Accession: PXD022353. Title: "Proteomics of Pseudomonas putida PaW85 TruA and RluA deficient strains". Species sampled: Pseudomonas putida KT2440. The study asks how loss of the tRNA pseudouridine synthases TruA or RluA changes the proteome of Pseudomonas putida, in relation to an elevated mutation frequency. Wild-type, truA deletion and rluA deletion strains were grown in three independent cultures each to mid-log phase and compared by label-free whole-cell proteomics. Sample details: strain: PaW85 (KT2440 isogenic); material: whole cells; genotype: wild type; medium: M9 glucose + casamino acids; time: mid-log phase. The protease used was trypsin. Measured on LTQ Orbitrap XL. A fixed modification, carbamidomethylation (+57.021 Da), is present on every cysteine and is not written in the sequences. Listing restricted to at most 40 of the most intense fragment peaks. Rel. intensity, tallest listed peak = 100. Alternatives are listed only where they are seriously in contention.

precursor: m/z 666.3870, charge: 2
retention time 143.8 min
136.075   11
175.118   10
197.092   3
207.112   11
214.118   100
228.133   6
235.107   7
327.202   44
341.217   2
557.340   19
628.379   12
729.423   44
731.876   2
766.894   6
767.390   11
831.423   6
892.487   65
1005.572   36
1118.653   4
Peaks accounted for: [(175.12, "y1 +R"), (557.34, "y5"), (628.38, "y6 +A"), (729.42, "y7 +T"), (892.49, "y8 +Y"), (1005.57, "y9 +L"), (1118.65, "y10 +I"), (214.12, "b2 +VN"), (327.20, "b3 +I"), (197.09, "b2-NH3"), (228.13, "internal NI"), (341.22, "internal NIL"), (136.08, "Y immonium")]
Assignment: VNILYTAPTAIR [near certain, 99%]
Modified residues: none | Elemental formula: C61H102N16O17 | Mass error: -1.1 ppm | Cleavages seen: 7 of 11 | Observed mass: 1330.759 Da | Stretches of unproven order: V1-N2, P8-I11